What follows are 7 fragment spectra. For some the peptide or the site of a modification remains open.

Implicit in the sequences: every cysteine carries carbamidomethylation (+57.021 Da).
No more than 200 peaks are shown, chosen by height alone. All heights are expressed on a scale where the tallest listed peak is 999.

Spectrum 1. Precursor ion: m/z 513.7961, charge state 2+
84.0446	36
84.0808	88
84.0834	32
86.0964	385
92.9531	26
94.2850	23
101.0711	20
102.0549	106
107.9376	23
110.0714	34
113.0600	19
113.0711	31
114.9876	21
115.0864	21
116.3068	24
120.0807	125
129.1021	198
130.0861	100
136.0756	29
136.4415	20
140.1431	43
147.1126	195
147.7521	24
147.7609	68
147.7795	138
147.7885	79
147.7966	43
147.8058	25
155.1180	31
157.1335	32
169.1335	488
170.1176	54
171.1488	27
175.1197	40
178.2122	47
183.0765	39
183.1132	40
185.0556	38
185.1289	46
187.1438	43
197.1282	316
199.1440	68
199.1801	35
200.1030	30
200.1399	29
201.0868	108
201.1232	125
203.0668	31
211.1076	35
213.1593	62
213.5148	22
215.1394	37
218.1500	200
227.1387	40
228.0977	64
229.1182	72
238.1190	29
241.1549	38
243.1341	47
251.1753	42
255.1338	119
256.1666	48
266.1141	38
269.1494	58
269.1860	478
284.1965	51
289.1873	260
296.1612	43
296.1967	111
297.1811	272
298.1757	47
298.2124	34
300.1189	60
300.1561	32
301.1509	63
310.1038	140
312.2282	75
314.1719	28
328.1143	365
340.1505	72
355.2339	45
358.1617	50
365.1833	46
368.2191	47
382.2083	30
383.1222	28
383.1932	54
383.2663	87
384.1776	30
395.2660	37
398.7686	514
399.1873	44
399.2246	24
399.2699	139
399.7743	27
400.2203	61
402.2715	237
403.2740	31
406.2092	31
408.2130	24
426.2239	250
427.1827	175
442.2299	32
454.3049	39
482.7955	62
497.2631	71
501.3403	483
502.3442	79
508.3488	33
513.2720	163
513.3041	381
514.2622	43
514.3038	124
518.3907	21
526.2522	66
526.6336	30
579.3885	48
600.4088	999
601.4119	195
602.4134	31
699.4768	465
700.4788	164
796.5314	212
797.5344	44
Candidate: unknown

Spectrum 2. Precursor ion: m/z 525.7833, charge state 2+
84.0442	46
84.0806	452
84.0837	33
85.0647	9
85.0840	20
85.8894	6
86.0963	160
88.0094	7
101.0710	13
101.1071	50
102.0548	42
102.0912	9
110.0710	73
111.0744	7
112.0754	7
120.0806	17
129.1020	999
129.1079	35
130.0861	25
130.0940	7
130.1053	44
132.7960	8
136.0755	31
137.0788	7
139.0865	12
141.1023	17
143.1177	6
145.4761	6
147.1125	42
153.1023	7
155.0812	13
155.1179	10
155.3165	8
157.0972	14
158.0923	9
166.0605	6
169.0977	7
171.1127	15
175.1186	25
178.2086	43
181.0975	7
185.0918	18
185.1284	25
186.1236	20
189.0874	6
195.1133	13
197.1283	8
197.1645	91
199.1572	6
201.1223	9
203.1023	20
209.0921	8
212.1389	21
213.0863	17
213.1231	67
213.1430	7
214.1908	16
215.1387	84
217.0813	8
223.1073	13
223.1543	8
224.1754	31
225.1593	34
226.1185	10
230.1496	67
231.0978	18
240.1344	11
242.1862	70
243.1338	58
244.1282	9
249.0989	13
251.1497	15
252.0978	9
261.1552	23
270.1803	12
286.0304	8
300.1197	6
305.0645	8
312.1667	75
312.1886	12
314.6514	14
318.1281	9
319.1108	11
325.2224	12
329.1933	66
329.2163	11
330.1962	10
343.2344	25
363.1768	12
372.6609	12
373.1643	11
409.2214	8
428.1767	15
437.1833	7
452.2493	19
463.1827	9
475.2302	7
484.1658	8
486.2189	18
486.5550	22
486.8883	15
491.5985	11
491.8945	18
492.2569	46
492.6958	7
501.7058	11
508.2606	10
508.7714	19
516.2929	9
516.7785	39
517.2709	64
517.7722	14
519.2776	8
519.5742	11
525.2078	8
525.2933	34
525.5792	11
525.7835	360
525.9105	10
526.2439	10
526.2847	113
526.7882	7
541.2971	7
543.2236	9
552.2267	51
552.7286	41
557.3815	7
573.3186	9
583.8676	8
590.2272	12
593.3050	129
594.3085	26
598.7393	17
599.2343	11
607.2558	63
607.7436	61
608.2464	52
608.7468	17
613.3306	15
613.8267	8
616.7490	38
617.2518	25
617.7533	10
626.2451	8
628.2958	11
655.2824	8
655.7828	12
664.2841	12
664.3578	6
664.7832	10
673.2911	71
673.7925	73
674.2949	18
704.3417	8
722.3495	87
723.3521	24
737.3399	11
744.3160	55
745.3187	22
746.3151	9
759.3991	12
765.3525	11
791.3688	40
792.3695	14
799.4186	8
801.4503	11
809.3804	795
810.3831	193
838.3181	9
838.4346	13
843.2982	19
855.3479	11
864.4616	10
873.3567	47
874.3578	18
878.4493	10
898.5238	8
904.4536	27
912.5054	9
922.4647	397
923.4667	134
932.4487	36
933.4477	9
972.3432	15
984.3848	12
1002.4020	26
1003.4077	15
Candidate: none found

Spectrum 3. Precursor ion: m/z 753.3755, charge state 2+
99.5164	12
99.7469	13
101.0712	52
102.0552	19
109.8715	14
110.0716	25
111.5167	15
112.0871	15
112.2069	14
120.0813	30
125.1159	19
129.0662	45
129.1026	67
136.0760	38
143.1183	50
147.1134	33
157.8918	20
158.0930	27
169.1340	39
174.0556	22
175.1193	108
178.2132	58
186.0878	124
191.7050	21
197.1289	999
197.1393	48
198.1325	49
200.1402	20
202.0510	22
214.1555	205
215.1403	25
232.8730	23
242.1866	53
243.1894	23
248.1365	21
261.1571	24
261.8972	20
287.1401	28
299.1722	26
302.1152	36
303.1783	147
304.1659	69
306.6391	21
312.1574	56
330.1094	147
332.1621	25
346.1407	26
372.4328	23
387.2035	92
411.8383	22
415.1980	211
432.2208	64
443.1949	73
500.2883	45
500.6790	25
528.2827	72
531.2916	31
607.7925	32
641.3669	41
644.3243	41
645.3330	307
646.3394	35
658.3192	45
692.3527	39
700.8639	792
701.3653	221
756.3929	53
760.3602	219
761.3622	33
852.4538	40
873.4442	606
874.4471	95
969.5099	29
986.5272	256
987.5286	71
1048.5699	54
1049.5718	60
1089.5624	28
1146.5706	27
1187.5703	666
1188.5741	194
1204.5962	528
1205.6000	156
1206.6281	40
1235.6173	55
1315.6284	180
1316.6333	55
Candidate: unassigned

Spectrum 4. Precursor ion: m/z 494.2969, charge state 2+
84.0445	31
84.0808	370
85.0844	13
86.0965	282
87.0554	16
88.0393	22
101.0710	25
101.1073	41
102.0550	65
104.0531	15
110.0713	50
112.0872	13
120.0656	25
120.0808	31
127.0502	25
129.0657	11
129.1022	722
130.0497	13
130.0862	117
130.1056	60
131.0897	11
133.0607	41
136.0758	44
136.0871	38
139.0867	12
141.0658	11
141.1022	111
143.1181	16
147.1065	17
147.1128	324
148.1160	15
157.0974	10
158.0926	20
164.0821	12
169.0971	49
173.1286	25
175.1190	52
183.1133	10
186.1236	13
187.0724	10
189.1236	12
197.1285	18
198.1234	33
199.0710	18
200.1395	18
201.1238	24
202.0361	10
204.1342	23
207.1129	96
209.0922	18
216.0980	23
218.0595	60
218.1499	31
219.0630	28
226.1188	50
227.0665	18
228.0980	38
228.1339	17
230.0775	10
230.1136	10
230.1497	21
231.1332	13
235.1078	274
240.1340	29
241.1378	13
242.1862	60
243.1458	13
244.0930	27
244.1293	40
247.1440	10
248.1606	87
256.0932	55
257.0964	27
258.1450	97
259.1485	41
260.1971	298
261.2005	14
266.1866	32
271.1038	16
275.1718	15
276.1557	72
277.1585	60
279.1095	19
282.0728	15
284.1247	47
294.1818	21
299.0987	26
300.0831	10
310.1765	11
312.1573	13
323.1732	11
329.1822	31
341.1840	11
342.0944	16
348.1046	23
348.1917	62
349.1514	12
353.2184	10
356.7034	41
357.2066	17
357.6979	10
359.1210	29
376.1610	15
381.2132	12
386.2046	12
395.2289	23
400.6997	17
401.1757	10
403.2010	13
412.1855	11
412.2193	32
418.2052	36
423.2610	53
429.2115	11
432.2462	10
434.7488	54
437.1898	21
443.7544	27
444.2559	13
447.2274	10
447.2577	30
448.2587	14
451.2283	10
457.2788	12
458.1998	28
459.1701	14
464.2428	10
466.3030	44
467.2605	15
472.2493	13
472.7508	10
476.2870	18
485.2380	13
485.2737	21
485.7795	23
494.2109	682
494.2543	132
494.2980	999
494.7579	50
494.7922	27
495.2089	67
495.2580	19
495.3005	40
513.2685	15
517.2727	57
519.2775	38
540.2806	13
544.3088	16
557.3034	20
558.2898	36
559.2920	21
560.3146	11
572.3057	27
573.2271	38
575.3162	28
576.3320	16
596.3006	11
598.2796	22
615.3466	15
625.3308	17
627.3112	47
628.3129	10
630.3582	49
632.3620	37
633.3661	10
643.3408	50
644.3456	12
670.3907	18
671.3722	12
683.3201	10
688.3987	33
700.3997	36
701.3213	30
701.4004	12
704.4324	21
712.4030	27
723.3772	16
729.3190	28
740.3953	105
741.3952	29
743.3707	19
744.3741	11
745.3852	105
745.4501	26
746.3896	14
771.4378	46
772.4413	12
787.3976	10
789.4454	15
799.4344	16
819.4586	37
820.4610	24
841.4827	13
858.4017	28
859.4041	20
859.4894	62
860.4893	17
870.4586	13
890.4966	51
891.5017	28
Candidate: KNLEN(deam)KIK 98%
Theoretical neutral mass: 986.5760 Da | Mass error: +3.2 ppm
Fragment ions: 84.0445 -> E-18 immonium, 84.0808 -> K-17 immonium, 85.0844 -> K-17 immonium 13C, 86.0965 -> L/I immonium, 87.0554 -> N immonium, 101.1073 -> a1, 102.0550 -> E immonium, 129.1022 -> y1-18, 130.0862 -> y1-17, 130.1056 -> y1-18 13C, 131.0897 -> y1-17 13C, 147.1128 -> y1, 148.1160 -> y1 13C, 226.1188 -> b2-17, 242.1862 -> y2-18, 243.1458 -> b2, 260.1971 -> y2, 261.2005 -> y2 13C, 457.2788 -> a4, 467.2605 -> b4-18, 485.2737 -> b4, 485.7795 -> parent-17^2, 494.2980 -> parent^2, 494.7922 -> parent^2 13C, 632.3620 -> y5, 633.3661 -> y5 13C, 745.4501 -> y6, 841.4827 -> b7, 859.4894 -> y7, 860.4893 -> y7 13C

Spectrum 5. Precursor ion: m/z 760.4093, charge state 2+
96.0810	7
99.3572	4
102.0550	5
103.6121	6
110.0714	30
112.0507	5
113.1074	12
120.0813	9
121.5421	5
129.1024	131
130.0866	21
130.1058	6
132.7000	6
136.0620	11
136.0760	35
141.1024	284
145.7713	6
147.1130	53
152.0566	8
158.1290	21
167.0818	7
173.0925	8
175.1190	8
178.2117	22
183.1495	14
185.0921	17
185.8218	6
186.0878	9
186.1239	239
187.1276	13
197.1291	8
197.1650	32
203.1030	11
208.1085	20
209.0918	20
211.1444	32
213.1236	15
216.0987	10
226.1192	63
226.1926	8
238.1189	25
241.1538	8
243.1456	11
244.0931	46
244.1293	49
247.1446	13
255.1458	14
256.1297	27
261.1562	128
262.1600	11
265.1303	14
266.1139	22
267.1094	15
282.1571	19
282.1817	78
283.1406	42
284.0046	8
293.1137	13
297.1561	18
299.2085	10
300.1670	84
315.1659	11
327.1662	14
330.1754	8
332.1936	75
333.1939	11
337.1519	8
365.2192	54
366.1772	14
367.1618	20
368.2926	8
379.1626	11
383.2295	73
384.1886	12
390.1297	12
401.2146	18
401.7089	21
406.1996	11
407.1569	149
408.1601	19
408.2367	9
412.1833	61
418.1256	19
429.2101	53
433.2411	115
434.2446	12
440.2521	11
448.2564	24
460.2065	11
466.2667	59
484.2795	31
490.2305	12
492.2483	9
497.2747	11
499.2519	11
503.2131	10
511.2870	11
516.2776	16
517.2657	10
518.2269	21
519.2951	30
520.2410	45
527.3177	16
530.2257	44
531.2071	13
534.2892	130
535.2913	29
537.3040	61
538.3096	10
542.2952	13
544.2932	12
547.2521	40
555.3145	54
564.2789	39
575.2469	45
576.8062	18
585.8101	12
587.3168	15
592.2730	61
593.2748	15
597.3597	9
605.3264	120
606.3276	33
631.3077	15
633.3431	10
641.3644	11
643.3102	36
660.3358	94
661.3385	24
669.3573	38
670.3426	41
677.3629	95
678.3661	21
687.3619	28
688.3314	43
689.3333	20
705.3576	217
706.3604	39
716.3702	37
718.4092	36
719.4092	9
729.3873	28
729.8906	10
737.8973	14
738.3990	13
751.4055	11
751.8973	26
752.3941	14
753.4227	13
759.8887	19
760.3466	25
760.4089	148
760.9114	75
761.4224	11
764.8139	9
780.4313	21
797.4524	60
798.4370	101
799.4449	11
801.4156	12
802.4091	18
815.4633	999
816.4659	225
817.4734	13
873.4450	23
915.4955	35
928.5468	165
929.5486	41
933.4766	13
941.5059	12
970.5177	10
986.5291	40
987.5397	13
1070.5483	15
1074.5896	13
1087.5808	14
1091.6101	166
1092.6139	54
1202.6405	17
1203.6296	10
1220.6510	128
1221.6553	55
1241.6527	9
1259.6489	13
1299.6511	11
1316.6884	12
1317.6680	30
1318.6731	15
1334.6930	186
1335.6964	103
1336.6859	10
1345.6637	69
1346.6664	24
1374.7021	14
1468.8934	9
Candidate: no peptide assigned

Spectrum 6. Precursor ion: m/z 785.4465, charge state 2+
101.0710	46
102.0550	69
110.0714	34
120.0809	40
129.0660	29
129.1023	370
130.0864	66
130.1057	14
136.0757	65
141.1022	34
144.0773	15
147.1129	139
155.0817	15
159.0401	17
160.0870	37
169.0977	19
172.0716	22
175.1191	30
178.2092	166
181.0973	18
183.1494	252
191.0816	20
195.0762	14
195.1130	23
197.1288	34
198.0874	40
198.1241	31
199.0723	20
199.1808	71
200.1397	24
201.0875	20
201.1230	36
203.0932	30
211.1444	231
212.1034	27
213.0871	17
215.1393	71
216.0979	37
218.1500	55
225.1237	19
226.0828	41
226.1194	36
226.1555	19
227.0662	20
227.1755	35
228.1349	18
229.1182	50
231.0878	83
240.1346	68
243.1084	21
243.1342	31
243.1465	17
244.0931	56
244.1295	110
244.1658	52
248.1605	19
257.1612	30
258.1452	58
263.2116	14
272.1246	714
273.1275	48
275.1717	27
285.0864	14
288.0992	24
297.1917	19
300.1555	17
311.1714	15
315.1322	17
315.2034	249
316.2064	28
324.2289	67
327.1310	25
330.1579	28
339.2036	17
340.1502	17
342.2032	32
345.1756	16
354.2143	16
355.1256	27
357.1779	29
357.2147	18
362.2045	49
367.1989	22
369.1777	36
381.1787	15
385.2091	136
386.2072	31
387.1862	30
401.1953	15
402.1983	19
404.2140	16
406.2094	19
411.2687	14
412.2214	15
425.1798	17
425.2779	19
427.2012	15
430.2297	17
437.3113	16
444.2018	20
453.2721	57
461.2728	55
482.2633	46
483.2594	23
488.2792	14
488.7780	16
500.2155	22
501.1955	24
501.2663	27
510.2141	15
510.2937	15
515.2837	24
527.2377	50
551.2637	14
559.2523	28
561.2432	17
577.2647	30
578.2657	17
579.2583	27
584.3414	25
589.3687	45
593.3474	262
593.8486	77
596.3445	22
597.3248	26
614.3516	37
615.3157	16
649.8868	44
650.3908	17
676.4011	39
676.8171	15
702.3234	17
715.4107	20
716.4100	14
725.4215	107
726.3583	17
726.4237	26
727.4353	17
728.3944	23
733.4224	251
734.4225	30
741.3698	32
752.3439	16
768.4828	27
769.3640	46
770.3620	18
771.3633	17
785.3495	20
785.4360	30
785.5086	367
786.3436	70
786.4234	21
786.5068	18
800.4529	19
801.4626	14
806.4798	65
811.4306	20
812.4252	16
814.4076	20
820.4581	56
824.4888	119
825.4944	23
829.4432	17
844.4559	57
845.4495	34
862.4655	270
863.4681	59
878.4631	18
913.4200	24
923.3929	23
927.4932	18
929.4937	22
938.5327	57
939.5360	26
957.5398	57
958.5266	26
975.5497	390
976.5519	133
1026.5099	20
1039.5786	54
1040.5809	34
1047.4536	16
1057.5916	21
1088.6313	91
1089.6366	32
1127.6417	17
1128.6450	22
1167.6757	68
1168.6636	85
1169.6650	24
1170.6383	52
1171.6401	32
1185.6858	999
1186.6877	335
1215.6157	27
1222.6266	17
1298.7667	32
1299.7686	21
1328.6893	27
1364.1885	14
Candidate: (ac)-DILPIIEGSKVNTK at M+1 99%
Theoretical neutral mass: 1567.8821 Da
Fragment ions: 102.0550 -> E immonium, 129.1023 -> y1-18, 130.0864 -> y1-17, 130.1057 -> y1-18 13C, 147.1129 -> y1, 243.1342 -> a2, 248.1605 -> y2, 297.1917 -> int(SKV-18), 300.1555 -> int(IEG), 315.2034 -> int(SKV), 316.2064 -> int(SKV) 13C, 324.2289 -> int(ILP), 345.1756 -> y3-17, 362.2045 -> y3, 387.1862 -> int(IEGS), 402.1983 -> int(EGSK), 437.3113 -> int(ILPI), 453.2721 -> int(PIIE), 461.2728 -> y4, 488.2792 -> y9^2, 488.7780 -> y9^2 13C, 510.2937 -> int(PIIEG), 584.3414 -> y11-18^2, 589.3687 -> y5, 593.3474 -> y11^2, 593.8486 -> y11^2 13C, 597.3248 -> int(PIIEGS), 649.8868 -> y12^2, 650.3908 -> y12^2 13C, 676.4011 -> y6, 715.4107 -> y7-18, 716.4100 -> y7-18 13C, 733.4224 -> y7, 734.4225 -> y7 13C, 844.4559 -> y8-18, 845.4495 -> y8-18 13C, 862.4655 -> y8, 863.4681 -> y8 13C, 957.5398 -> y9-18, 958.5266 -> y9-17, 975.5497 -> y9, 976.5519 -> y9 13C, 1088.6313 -> y10, 1089.6366 -> y10 13C, 1167.6757 -> y11-18, 1168.6636 -> y11-17, 1169.6650 -> y11-17 13C, 1185.6858 -> y11, 1186.6877 -> y11 13C, 1298.7667 -> y12, 1299.7686 -> y12 13C

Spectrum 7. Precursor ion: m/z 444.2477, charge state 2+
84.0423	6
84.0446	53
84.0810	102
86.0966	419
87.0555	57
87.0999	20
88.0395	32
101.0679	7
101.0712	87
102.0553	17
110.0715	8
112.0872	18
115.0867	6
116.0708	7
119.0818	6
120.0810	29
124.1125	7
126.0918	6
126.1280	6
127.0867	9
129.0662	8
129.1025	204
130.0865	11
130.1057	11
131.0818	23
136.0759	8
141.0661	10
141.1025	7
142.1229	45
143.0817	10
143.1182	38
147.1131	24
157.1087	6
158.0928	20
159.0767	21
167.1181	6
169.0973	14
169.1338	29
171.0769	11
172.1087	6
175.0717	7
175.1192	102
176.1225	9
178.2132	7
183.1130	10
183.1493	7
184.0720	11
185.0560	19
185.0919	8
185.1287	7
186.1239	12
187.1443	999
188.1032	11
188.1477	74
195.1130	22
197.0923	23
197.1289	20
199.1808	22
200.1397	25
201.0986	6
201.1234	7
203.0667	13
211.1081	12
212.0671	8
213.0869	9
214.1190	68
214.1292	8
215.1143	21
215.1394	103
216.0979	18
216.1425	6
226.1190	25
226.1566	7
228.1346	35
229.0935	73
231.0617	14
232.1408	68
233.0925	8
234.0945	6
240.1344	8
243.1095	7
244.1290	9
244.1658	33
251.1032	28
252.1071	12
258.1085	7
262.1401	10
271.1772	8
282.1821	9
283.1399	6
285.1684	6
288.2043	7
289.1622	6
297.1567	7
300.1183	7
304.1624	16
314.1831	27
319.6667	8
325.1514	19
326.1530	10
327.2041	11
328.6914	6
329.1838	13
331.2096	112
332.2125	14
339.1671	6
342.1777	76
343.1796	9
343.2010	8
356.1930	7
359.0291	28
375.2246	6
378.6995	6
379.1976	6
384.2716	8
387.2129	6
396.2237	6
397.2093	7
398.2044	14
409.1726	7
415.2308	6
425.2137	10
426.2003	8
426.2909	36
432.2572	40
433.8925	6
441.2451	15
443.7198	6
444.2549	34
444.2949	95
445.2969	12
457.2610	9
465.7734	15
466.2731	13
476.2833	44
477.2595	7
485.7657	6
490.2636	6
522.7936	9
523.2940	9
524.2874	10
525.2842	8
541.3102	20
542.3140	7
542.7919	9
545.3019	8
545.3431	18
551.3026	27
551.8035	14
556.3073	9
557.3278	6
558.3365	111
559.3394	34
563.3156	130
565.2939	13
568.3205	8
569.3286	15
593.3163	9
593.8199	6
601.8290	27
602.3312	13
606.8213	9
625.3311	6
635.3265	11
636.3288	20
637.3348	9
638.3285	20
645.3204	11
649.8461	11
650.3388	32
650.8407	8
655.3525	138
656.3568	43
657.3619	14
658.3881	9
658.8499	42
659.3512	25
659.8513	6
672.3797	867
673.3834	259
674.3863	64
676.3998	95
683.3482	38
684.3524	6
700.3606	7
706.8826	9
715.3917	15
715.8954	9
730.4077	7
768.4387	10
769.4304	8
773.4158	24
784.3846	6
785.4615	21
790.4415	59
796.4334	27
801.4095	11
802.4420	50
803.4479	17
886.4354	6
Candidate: TINNLVGR at M+1 85%
Theoretical neutral mass: 885.5032 Da
Fragment ions: 86.0966 -> L/I immonium, 87.0555 -> N immonium, 87.0999 -> L/I immonium 13C, 112.0872 -> R-17 immonium, 157.1087 -> y1-18, 158.0928 -> y1-17, 175.1192 -> y1, 176.1225 -> y1 13C, 187.1443 -> a2, 188.1477 -> a2 13C, 197.1289 -> b2-18, 200.1397 -> int(IN-28), 201.0986 -> int(NN-28), 214.1292 -> y2-18, 215.1143 -> y2-17, 215.1394 -> b2, 216.1425 -> b2 13C, 228.1346 -> int(IN), 229.0935 -> int(NN), 232.1408 -> y2, 314.1831 -> y3-17, 327.2041 -> int(NLV), 329.1838 -> b3, 331.2096 -> y3, 332.2125 -> y3 13C, 342.1777 -> int(INN), 343.1796 -> int(INN) 13C, 425.2137 -> b4-18, 426.2003 -> b4-17, 441.2451 -> int(NNLV), 541.3102 -> y5-17, 542.3140 -> y5-17 13C, 556.3073 -> b5, 558.3365 -> y5, 559.3394 -> y5 13C, 672.3797 -> y6, 673.3834 -> y6 13C, 674.3863 -> y6 13C2, 768.4387 -> y7-17, 769.4304 -> y7-17 13C, 785.4615 -> y7

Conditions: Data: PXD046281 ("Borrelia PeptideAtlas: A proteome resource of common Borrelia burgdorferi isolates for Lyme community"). The sample is from Borreliella burgdorferi.